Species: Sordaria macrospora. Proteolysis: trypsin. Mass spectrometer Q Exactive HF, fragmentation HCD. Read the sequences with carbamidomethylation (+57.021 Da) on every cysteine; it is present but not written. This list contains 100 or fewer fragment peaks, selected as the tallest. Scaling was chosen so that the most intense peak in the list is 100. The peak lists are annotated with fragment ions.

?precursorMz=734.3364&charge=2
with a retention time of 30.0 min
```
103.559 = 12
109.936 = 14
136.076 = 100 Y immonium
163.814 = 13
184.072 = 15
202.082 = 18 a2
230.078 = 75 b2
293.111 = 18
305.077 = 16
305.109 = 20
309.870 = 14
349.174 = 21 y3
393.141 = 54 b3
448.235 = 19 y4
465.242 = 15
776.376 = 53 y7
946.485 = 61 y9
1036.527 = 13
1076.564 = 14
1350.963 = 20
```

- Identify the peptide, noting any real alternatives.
  NDYEGIAQEVDSK (99%)

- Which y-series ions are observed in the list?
  y3, y4, y7 and y9.